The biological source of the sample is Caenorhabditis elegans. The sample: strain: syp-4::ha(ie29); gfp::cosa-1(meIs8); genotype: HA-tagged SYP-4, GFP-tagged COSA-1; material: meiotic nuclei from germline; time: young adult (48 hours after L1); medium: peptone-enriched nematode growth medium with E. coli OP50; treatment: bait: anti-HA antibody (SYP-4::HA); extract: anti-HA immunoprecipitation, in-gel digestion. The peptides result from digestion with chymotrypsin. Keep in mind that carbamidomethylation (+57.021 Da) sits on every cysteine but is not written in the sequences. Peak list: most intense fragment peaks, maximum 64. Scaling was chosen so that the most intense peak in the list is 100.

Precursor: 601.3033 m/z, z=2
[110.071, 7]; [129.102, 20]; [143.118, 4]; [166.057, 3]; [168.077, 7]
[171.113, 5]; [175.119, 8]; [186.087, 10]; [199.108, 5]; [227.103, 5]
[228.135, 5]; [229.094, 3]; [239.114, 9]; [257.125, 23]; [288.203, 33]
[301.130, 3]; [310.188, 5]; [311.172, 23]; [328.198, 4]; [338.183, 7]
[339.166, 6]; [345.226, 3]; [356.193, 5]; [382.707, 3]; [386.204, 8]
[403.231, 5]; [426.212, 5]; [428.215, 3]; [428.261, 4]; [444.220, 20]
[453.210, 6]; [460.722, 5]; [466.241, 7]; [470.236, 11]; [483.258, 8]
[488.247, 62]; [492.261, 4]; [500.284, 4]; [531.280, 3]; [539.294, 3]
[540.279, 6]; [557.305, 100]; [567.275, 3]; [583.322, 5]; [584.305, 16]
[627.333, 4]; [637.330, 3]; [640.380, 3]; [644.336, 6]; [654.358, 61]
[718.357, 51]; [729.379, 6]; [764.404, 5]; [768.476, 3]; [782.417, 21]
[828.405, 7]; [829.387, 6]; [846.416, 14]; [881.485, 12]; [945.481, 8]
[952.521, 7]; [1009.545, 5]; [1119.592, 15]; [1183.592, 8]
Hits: {"QGAVQPEM(+15.99)VAR": "99%"}
Mods: oxidation on M8 | Chemical formula: C49H84N16O17S | Calculated monoisotopic mass: 1200.5921 Da | Precursor mass error: -0.0 ppm | Share of listed intensity explained: 53% | Bond coverage: 7 of 10 | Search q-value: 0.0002 | Protein's organism: Caenorhabditis elegans | Neutral mass: 1200.592 Da | Order not fixed by the main ion series: Q1-G2, P6-E7, V9-A10
Identified fragments: 168.077 -> b2-H2O, 175.119 -> y1, 186.087 -> b2, 228.135 -> internal GAV, 239.114 -> b3-H2O, 257.125 -> b3, 328.198 -> y3-NH3, 338.183 -> b4-H2O, 339.166 -> b4-NH3, 345.226 -> y3, 356.193 -> b4, 428.261 -> y4-CH4SO, 466.241 -> b5-H2O, 492.261 -> y4, 557.305 -> y5-CH4SO, 654.358 -> y6-CH4SO, 718.357 -> y6, 782.417 -> y7-CH4SO, 828.405 -> y7-H2O, 829.387 -> y7-NH3, 846.416 -> y7, 881.485 -> y8-CH4SO, 945.481 -> y8, 952.521 -> y9-CH4SO, 1009.545 -> y10-CH4SO